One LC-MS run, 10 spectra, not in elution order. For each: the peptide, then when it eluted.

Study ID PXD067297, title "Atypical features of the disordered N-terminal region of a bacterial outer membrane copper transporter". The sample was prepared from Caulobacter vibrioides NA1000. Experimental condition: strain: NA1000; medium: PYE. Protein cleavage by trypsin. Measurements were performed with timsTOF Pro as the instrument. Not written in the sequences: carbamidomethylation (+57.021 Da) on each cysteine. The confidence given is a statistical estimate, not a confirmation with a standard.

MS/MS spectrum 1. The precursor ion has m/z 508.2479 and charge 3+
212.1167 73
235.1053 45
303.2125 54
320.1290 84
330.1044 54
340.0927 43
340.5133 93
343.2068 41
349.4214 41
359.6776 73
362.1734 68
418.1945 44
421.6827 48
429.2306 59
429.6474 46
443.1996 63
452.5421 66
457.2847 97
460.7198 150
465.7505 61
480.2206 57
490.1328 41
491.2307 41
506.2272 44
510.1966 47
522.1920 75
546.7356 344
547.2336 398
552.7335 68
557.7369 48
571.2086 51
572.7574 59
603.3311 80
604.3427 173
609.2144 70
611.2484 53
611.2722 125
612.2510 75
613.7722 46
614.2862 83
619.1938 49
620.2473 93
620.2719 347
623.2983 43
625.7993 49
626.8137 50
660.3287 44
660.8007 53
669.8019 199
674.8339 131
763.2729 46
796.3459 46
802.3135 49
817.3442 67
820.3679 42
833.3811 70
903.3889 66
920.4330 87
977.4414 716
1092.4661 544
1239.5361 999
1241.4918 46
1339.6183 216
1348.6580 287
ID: AIVFDGSDDYHKR
Probability correct: 99%
Labelled peaks: 303.2125: y2, 603.3311: y4, 833.3811: y6, 460.7198: y7^2+, 977.4414: y8, 1092.4661: y9, 546.7356: y9^2+, 1239.5361: y10, 620.2719: y10^2+, 669.8019: y11^2+, 903.3889: y7-NH3, 480.2206: y8-H2O^2+, 611.2722: y10-H2O^2+, 660.8007: y11-H2O^2+, 547.2336: y9^2+ iso1
Retention time: 20.2 min

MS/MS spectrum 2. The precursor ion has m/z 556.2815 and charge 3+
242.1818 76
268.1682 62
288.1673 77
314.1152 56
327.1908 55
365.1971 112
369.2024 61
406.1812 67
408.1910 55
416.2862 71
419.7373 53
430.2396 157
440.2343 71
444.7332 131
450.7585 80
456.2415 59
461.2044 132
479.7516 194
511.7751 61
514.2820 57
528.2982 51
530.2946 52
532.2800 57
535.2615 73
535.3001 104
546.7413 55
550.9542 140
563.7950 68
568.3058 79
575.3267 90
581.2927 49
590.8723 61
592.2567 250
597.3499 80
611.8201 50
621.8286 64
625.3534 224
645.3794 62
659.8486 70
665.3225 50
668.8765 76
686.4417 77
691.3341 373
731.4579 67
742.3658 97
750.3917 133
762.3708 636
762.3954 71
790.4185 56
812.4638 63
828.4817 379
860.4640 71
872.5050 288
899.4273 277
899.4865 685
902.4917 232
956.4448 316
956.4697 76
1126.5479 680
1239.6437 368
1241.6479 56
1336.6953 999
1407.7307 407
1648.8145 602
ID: QMAPLGLGHAVWCAR
Probability correct: 99%
Labelled peaks: 406.1812: y3, 592.2567: y4, 691.3341: y5, 762.3708: y6, 899.4273: y7, 956.4448: y8, 535.2615: y9^2+, 1126.5479: y10, 1239.6437: y11, 1336.6953: y12, 1407.7307: y13, 611.8201: y11-NH3^2+, 314.1152: b3-NH3, 750.3917: b8-H2O, 479.7516: b10-H2O^2+, 575.3267: int. PLGLGH
Retention time: 38.6 min

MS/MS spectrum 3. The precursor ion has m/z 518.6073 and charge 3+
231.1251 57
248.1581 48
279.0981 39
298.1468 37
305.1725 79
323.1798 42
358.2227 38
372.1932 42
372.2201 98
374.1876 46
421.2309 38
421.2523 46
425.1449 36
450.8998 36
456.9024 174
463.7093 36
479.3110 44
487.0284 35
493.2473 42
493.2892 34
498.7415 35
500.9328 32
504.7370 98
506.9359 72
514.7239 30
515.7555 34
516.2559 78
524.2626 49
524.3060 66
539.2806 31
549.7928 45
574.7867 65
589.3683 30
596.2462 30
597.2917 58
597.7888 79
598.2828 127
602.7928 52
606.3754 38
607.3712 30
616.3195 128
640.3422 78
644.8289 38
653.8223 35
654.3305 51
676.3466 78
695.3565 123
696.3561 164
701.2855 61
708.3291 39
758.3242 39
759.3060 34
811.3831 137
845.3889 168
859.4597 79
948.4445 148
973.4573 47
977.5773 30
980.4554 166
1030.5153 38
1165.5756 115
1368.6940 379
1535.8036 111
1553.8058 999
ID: GKHIAVHDGDYITK
Probability correct: 99%
Labelled peaks: 248.1581: y2, 524.3060: y4, 696.3561: y6, 811.3831: y7, 948.4445: y8, 524.2626: y9^2+, 616.3195: y11^2+, 1368.6940: y12, 456.9024: y12^3+, 323.1798: b3, 606.3754: b6, 372.2201: b7^2+, 1030.5153: b10, 515.7555: b10^2+, 597.2917: b11^2+, 653.8223: b12^2+, 676.3466: y12-NH3^2+, 305.1725: b3-H2O, 644.8289: b12-H2O^2+, 695.3565: b13-H2O^2+, 1553.8058: parent, 421.2523: int. HIAV, 425.1449: int. HDGD, 597.7888: b11^2+ iso1
Retention time: 13.4 min

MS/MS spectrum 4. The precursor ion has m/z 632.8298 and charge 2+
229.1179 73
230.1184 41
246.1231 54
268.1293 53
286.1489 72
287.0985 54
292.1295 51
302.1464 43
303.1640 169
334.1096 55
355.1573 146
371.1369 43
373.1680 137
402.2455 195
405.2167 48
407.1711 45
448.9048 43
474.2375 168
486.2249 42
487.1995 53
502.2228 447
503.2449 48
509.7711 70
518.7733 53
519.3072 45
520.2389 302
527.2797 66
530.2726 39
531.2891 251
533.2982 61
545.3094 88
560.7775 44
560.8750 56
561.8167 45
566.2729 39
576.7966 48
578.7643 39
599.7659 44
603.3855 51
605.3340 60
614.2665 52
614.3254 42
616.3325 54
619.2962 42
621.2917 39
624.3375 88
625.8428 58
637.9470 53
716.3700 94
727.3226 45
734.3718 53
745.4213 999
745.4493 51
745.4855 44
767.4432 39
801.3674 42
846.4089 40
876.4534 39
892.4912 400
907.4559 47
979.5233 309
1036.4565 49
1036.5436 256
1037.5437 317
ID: DLGSFITEVQR
Probability correct: 99%
Labelled peaks: 402.2455: y3, 531.2891: y4, 745.4213: y6, 892.4912: y7, 979.5233: y8, 1036.5436: y9, 518.7733: y9^2+, 229.1179: b2, 373.1680: b4, 520.2389: b5, 734.3718: b7, 286.1489: y2-NH3, 614.3254: y5-H2O, 509.7711: y9-H2O^2+, 268.1293: b3-H2O, 355.1573: b4-H2O, 292.1295: int. GSF, 1037.5437: y9 iso1
Retention time: 43.3 min

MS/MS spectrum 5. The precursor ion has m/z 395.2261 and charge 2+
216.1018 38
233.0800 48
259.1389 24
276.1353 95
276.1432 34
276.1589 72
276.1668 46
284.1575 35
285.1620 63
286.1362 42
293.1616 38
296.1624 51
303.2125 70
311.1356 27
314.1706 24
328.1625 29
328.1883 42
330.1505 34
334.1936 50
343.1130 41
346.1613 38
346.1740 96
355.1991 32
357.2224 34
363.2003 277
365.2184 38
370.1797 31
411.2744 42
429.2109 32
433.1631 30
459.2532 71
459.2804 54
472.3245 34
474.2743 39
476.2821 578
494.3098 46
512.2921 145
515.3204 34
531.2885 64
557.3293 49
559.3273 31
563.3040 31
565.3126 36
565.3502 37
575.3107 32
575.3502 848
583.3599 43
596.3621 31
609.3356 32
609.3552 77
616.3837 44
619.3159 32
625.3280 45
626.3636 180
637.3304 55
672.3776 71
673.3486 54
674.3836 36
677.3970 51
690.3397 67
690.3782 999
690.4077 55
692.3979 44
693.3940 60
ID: VDVLSTR
Probability correct: 99%
Labelled peaks: 276.1668: y2, 363.2003: y3, 476.2821: y4, 575.3502: y5, 690.3782: y6, 314.1706: b3, 259.1389: y2-NH3, 346.1740: y3-NH3, 459.2532: y4-NH3, 673.3486: y6-NH3, 296.1624: b3-H2O, 328.1883: int. DVL
Retention time: 20.6 min

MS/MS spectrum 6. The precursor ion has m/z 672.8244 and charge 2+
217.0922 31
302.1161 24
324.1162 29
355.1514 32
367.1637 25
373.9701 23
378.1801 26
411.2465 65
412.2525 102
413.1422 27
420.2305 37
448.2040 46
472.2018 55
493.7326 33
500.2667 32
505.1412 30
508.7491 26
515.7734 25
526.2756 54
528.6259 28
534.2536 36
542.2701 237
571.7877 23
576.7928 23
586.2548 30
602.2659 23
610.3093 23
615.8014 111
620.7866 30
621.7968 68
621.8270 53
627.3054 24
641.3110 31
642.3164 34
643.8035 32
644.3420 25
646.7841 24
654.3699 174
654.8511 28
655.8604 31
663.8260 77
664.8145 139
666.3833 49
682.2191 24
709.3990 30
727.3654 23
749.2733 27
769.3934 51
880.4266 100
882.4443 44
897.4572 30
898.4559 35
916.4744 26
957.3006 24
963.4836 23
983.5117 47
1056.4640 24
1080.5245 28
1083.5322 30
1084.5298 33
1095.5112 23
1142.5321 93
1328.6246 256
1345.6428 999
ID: NFWQDKDHVR
Probability correct: 99%
Labelled peaks: 411.2465: y3, 526.2756: y4, 654.3699: y5, 769.3934: y6, 897.4572: y7, 1083.5322: y8, 542.2701: y8^2+, 615.8014: y9^2+, 448.2040: b3, 880.4266: y7-NH3, 663.8260: parent-H2O^2+, 1084.5298: y8 iso1
Retention time: 18.8 min

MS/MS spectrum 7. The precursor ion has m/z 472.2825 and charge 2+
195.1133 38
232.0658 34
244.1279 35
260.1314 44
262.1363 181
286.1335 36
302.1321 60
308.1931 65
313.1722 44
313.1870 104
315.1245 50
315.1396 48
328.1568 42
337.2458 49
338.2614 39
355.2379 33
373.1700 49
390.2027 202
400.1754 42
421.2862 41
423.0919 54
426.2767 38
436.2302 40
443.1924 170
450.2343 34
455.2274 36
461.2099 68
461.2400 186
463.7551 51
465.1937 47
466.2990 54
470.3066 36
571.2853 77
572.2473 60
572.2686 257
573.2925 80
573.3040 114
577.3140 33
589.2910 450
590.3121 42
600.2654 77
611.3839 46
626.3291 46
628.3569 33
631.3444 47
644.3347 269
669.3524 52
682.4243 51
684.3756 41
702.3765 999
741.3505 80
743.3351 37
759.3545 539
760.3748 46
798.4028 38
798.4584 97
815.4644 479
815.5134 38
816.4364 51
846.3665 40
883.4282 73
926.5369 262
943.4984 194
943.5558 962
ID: KLIQAGADK
Probability correct: 99%
Labelled peaks: 262.1363: y2, 390.2027: y4, 461.2400: y5, 589.2910: y6, 702.3765: y7, 815.4644: y8, 611.3839: b6, 682.4243: b7, 244.1279: y2-H2O, 373.1700: y4-NH3, 571.2853: y6-H2O, 572.2686: y6-NH3, 684.3756: y7-H2O, 466.2990: b4-NH3, 943.5558: parent, 313.1870: int. IQA
Retention time: 10.9 min

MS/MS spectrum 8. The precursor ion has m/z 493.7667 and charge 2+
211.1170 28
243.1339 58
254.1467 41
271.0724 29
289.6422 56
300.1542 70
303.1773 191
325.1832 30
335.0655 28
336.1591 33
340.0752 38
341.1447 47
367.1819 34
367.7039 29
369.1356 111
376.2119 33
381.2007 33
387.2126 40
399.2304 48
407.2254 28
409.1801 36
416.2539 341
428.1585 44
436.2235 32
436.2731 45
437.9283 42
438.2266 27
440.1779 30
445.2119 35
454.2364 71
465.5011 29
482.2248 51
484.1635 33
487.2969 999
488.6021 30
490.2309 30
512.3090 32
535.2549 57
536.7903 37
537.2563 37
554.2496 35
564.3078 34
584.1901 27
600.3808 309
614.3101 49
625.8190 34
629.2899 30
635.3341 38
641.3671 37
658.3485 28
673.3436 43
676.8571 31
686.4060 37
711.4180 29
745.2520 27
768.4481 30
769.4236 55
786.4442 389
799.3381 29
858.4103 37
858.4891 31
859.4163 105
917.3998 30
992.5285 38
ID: EAGELALGAR
Probability correct: 99%
Labelled peaks: 303.1773: y3, 487.2969: y5, 600.3808: y6, 786.4442: y8, 399.2304: y4-NH3, 711.4180: y7-H2O, 769.4236: y8-NH3, 369.1356: b4-H2O, 482.2248: b5-H2O, 243.1339: int. EL, 300.1542: int. GEL
Retention time: 23.5 min

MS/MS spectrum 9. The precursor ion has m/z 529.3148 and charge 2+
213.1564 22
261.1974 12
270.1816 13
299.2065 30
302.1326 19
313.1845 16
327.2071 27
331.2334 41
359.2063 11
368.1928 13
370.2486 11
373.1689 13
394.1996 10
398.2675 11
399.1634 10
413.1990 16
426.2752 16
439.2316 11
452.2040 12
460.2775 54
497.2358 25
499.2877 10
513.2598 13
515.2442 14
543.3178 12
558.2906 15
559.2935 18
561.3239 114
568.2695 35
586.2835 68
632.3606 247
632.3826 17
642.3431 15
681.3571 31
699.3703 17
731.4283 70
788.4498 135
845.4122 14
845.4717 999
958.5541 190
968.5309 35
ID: VLGGVATEALK
Probability correct: 99%
Labelled peaks: 331.2334: y3, 460.2775: y4, 561.3239: y5, 632.3606: y6, 731.4283: y7, 788.4498: y8, 845.4717: y9, 958.5541: y10, 213.1564: b2, 270.1816: b3, 426.2752: b5, 543.3178: y5-H2O, 302.1326: int. ATE, 373.1689: int. ATEA
Retention time: 29.8 min

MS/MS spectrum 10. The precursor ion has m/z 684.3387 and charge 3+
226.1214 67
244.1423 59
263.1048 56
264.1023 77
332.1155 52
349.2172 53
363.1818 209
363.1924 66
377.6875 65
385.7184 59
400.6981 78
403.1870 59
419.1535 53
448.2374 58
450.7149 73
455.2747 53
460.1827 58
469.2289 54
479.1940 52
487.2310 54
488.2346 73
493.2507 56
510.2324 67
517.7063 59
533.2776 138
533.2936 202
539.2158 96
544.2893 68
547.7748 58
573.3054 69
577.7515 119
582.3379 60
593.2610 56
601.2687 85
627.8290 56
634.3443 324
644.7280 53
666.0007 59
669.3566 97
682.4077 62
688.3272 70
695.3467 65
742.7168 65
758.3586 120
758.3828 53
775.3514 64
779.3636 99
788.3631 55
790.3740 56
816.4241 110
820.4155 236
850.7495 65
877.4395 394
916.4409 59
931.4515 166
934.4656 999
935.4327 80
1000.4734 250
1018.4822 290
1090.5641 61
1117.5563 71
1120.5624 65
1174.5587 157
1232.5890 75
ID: DKPLQSFDSVGGWTGITDK
Probability correct: 99%
Labelled peaks: 363.1924: y3, 533.2936: y5, 634.3443: y6, 820.4155: y7, 877.4395: y8, 934.4656: y9, 1120.5624: y11, 669.3566: b6, 816.4241: b7, 931.4515: b8, 1018.4822: b9, 1117.5563: b10, 1174.5587: b11, 788.3631: b15^2+, 916.4409: y9-H2O, 790.3740: y15-H2O^2+, 226.1214: b2-H2O, 1000.4734: b9-H2O, 779.3636: b15-H2O^2+, 263.1048: int. FD, 573.3054: int. PLQSF, 688.3272: int. PLQSFD
Retention time: 41.2 min